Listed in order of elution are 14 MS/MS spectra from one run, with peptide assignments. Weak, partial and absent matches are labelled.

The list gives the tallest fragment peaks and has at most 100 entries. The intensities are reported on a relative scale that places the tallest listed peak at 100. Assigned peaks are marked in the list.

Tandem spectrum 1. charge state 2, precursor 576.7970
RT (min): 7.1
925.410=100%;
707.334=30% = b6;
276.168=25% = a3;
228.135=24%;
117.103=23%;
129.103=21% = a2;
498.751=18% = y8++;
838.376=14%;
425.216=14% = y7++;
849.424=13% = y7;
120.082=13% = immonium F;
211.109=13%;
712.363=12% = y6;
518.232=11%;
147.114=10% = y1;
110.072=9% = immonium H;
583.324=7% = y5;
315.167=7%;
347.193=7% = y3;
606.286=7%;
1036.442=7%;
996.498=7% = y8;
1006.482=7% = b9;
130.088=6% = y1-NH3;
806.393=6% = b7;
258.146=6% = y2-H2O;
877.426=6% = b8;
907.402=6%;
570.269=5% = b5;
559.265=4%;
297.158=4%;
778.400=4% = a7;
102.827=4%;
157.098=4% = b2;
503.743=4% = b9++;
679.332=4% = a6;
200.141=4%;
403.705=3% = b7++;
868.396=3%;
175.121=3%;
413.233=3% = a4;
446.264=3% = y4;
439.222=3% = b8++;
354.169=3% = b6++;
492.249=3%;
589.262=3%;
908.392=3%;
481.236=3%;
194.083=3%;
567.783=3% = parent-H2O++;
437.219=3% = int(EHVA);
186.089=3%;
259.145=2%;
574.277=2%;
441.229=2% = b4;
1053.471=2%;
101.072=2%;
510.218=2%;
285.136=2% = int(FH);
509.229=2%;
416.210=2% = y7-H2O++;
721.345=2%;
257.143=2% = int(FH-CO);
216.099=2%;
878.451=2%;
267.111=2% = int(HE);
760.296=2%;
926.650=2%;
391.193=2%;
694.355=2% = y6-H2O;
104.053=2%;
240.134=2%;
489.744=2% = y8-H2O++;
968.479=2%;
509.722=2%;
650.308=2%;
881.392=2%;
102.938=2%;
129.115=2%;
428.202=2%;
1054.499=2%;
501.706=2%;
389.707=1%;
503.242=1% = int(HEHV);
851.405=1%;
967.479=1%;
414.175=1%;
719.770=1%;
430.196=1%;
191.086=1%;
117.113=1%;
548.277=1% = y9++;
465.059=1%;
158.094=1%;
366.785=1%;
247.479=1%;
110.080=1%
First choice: GVFHEHVAEK, probability 99%
Modified residues: none
Formula: C52H77N15O15
Calculated monoisotopic mass: 1151.5724 Da
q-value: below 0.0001
Measured neutral mass: 1151.579 Da
Likely co-fragmented peptide: VQSMTNTDTR/2 at m/z 576.77, with 175.121 -> y1; 228.135 -> b2; 315.167 -> b3; 391.193 -> y3; 606.286 -> y5; 838.376 -> y7; 925.410 -> y8; 1053.471 -> y9

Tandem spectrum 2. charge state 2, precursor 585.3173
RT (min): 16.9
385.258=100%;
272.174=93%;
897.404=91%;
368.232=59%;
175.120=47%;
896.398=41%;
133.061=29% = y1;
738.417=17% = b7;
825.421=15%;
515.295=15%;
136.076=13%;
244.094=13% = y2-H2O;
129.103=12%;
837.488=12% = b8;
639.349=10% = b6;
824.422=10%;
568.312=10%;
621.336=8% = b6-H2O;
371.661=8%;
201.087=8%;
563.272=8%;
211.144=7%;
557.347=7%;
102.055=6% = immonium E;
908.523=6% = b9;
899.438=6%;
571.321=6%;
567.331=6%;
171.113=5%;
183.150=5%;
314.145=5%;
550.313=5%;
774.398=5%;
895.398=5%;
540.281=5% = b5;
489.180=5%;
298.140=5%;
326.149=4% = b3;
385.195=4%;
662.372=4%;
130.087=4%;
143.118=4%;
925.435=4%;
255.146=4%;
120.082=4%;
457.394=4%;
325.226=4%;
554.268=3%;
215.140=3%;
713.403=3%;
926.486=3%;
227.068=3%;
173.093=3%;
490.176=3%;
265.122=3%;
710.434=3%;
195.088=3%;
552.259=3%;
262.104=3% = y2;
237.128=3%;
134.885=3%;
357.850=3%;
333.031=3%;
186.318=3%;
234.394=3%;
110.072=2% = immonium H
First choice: TSHITVVVAEN, probability 90%
Modified residues: none
Formula: C50H84N14O18
Calculated monoisotopic mass: 1168.6088 Da
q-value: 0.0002
Measured neutral mass: 1168.620 Da

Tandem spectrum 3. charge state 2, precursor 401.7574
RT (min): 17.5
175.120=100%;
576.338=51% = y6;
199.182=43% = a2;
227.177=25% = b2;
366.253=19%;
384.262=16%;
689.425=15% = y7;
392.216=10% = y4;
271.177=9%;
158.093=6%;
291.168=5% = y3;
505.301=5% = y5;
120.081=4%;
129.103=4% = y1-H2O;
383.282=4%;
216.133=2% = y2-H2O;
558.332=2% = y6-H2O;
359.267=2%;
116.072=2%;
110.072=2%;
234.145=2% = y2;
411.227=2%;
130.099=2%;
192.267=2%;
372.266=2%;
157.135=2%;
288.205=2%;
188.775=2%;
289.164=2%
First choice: LLALTGSK, probability 99%
Modified residues: none
Formula: C36H67N9O11
Calculated monoisotopic mass: 801.4960 Da
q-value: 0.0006
Measured neutral mass: 801.500 Da

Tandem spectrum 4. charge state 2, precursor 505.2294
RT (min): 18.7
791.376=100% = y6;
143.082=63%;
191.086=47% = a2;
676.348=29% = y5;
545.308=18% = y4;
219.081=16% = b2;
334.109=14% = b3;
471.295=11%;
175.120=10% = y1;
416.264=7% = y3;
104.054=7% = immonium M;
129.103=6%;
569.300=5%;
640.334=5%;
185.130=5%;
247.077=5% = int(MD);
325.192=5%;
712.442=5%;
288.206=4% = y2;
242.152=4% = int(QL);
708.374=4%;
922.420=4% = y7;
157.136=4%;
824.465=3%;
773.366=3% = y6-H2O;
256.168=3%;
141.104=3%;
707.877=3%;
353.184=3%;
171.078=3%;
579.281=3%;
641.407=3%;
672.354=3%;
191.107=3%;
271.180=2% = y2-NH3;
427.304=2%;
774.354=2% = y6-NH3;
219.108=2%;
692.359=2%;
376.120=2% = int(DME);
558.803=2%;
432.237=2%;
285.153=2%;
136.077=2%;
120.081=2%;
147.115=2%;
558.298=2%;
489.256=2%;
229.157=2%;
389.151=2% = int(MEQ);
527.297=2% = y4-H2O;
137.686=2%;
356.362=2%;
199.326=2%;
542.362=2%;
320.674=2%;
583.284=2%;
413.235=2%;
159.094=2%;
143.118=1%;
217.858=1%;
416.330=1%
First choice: SMDMEQLR, probability 99%
Modified residues: none
Formula: C39H68N12O15S2
Calculated monoisotopic mass: 1008.4369 Da
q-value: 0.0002
Measured neutral mass: 1008.444 Da
Likely co-fragmented peptide: LAALAHAWR/2 at m/z 504.79, with 185.130 -> b2; 256.168 -> b3; 432.237 -> y3; 569.300 -> y4; 640.334 -> y5

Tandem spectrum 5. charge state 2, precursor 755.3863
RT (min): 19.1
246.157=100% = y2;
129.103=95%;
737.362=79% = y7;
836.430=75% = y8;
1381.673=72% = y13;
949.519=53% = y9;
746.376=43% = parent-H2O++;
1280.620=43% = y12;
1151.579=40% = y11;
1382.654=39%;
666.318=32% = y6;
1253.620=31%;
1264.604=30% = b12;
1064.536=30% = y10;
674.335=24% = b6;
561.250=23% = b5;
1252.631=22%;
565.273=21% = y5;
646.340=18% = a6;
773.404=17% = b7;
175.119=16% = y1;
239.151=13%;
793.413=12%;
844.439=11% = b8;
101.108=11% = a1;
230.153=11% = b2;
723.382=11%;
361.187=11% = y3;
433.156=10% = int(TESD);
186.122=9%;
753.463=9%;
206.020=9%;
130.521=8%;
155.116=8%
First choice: KTESDIVATGFDAR, probability 99%
Modified residues: none
Formula: C64H104N18O24
Calculated monoisotopic mass: 1508.7471 Da
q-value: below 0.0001
Measured neutral mass: 1508.758 Da

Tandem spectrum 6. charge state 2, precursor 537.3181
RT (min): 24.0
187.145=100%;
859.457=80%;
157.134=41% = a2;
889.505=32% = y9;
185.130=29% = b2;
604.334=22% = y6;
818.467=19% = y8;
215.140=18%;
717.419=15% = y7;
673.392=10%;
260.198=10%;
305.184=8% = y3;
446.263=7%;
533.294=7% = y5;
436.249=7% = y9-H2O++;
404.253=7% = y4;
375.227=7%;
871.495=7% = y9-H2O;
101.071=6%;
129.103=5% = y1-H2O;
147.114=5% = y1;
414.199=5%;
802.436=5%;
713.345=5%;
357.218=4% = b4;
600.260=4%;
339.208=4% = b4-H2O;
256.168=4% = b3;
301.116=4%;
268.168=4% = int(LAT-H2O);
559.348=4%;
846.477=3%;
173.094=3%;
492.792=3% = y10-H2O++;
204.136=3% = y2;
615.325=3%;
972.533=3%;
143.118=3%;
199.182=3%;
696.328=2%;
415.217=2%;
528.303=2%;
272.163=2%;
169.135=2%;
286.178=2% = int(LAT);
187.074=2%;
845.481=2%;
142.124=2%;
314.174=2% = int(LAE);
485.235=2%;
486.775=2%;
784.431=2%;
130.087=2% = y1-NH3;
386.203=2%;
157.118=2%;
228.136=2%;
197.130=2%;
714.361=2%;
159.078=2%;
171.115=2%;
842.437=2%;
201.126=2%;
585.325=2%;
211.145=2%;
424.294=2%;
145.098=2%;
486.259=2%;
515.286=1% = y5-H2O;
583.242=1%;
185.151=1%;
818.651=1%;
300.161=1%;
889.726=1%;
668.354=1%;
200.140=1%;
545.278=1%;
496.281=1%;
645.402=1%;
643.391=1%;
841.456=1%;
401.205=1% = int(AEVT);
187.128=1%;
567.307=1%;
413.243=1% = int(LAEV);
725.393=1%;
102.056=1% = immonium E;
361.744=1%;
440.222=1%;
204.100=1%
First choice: ALATLAEVTGK, probability 99%
Modified residues: none
Formula: C47H84N12O16
Calculated monoisotopic mass: 1072.6128 Da
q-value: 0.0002
Measured neutral mass: 1072.622 Da

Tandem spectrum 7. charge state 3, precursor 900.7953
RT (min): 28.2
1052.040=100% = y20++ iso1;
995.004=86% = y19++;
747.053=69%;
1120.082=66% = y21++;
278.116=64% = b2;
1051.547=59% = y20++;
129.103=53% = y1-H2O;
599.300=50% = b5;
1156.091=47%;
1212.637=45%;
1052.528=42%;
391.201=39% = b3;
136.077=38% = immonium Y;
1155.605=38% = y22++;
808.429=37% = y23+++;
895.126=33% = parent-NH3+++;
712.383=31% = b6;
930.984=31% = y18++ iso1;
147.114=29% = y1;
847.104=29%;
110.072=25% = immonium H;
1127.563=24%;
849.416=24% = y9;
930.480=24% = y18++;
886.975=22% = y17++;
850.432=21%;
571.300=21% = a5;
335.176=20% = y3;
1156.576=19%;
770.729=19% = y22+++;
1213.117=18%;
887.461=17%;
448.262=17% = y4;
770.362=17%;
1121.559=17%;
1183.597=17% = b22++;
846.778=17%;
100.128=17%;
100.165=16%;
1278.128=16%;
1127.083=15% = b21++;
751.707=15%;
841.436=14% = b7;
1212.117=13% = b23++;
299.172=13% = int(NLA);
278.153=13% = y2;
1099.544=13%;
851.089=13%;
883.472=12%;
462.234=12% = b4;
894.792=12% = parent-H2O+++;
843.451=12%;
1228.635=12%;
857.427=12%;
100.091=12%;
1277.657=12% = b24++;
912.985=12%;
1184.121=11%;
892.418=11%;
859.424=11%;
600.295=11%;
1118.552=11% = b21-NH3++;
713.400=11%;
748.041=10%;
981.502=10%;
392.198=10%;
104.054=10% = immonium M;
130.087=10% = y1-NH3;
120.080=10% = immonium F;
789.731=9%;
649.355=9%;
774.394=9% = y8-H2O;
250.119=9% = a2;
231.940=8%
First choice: YNLAHIESGAIFREHIGGGTELGMK, probability 99%
Modified residues: none
Formula: C119H186N34O36S
Calculated monoisotopic mass: 2699.3490 Da
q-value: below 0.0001
Measured neutral mass: 2699.364 Da

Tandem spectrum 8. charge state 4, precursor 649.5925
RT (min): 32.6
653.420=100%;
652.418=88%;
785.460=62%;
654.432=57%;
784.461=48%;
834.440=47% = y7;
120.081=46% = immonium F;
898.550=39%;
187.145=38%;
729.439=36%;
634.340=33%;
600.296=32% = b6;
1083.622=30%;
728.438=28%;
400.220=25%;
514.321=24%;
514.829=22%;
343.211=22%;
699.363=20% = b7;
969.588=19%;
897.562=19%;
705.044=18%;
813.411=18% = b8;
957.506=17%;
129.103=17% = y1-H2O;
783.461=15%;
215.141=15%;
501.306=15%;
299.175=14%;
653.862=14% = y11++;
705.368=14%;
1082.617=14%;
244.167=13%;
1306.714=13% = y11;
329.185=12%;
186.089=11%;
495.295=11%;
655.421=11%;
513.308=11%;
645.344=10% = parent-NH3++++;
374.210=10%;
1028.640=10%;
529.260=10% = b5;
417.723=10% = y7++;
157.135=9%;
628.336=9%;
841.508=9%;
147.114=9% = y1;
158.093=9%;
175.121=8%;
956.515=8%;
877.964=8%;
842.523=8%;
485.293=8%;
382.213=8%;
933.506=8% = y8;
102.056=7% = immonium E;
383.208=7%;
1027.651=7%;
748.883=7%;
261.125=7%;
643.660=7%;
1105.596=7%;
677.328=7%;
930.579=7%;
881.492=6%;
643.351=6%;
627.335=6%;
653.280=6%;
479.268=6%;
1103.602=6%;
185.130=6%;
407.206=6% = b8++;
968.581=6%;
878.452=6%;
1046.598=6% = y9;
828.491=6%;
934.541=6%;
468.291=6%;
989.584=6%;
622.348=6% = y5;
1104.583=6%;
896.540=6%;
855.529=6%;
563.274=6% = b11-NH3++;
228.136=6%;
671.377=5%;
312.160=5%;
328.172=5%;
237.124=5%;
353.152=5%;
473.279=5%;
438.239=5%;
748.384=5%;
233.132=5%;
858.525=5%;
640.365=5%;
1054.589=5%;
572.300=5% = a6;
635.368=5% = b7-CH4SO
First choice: M[+15.9949]RPAGAVNLDTFPYLVPDEAFKK, probability 90%
Modified residues: oxidation on M1
Formula: C119H183N29O34S
Calculated monoisotopic mass: 2594.3203 Da
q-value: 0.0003
Measured neutral mass: 2594.341 Da
Likely co-fragmented peptide: TLNALMPLVPAR/2 at m/z 648.38, with 175.121 -> y1; 215.141 -> b2; 329.185 -> b3; 343.211 -> y3; 400.220 -> b4; 513.308 -> b5; 652.418 -> y6; 783.461 -> y7; 896.540 -> y8

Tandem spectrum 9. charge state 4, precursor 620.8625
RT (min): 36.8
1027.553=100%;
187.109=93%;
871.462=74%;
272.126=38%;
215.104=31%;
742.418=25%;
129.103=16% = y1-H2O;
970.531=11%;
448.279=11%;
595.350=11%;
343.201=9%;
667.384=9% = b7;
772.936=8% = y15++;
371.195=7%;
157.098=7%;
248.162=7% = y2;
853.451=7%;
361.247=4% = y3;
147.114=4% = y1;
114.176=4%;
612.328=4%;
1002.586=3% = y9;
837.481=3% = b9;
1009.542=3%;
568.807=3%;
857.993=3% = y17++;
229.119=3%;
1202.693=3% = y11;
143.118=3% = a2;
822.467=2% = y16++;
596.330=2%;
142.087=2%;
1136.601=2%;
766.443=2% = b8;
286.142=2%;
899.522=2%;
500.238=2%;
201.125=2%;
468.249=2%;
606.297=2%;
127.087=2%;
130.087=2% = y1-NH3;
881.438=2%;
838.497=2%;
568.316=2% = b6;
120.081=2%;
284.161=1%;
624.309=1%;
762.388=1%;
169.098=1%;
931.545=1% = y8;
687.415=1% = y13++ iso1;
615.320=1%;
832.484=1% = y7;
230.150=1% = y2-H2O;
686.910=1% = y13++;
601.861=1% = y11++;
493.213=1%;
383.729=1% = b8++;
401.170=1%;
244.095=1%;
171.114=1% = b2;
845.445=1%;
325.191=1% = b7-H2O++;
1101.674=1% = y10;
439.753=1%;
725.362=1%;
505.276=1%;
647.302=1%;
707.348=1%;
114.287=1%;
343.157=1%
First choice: VAKPGDVVAVGDAVTVAVKDIDLTK, probability 90%
Modified residues: none
Formula: C110H190N28O36
Calculated monoisotopic mass: 2479.3898 Da
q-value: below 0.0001
Measured neutral mass: 2479.421 Da
Likely co-fragmented peptide: DVGVEFFSLTK/2 at m/z 621.33, with 215.104 -> b2; 272.126 -> b3; 371.195 -> b4; 448.279 -> y4; 500.238 -> b5; 595.350 -> y5; 742.418 -> y6; 871.462 -> y7; 970.531 -> y8; 1027.553 -> y9

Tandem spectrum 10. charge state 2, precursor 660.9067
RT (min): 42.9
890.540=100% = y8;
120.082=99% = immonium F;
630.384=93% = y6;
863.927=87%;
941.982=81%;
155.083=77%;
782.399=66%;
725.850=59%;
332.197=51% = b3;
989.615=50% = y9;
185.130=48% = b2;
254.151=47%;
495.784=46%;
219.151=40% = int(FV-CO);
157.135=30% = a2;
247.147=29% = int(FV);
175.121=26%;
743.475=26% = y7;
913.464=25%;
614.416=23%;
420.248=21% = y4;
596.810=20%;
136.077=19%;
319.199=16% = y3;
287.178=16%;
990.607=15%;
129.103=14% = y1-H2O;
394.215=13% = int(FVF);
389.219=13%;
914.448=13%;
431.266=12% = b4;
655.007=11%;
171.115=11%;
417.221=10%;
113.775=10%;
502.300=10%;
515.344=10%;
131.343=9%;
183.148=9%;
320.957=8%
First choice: ALFVFLPITTAK, probability 99%
Modified residues: none
Formula: C66H105N13O15
Calculated monoisotopic mass: 1319.7853 Da
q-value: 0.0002
Measured neutral mass: 1319.799 Da

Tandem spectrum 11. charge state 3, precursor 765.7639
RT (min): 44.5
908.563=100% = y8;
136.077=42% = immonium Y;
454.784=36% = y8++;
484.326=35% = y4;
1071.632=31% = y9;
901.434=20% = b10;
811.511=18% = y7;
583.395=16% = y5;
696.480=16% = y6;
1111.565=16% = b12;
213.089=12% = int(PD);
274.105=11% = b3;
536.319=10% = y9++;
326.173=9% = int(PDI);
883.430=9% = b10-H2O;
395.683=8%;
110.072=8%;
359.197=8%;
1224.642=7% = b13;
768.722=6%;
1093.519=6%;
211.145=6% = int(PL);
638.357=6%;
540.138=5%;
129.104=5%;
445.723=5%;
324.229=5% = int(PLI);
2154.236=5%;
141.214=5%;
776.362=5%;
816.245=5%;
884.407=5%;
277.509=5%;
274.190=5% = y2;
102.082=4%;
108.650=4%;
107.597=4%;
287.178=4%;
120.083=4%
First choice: TDGISIAGGEPLIYPDIVPLVR, probability 90%
Modified residues: none
Formula: C105H171N25O32
Calculated monoisotopic mass: 2294.2522 Da
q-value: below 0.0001
Measured neutral mass: 2294.270 Da

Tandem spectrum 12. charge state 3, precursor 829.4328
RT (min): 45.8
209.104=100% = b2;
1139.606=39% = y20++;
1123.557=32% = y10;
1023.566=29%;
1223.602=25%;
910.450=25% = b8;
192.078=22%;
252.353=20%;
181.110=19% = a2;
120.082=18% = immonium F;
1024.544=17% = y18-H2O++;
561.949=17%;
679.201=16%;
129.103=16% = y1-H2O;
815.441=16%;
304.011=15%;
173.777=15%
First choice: AHPDVYNILLQVFDDGRLTDGK, probability 60%
Measured neutral mass: 2485.277 Da

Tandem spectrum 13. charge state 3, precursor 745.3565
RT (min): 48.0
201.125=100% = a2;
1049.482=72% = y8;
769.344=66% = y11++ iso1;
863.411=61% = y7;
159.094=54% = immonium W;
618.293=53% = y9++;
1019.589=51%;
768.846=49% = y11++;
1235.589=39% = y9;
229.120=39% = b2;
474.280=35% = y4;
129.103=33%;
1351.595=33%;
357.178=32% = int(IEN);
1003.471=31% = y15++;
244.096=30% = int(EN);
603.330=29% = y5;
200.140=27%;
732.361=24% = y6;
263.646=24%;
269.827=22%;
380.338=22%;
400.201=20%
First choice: EVIENIWDWWMEEGKNR, probability 99%
Modified residues: none
Formula: C101H144N26O30S
Calculated monoisotopic mass: 2233.0262 Da
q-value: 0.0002
Measured neutral mass: 2233.048 Da

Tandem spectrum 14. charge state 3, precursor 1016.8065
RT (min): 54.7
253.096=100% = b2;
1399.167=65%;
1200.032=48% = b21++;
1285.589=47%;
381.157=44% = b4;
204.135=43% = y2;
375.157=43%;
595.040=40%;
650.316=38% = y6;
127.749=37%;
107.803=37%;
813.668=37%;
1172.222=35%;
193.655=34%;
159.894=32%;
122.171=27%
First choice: DHAGVGDFYGMFEAQEIFDRIPYADGK, probability 60%
Measured neutral mass: 3047.398 Da

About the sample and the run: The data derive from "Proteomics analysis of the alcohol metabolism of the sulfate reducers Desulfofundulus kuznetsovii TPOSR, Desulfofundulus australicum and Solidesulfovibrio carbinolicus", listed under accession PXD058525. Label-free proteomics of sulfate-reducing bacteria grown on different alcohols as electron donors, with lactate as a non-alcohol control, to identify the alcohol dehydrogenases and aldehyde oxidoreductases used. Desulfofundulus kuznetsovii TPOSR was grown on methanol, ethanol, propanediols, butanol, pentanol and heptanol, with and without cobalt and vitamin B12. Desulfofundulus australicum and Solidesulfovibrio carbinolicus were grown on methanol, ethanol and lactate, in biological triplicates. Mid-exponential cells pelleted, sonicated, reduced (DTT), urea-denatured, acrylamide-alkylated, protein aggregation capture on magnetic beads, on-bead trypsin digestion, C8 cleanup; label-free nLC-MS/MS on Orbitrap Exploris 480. Recorded for this sample: material: cells; genotype: wild type; treatment: electron donor: ethanol; dose: 20 mM; medium: sulfate basal medium with cobalt and vitamin B12; time: mid-exponential phase. Proteolysis: trypsin. Data were collected with HCD fragmentation on Orbitrap Exploris 480.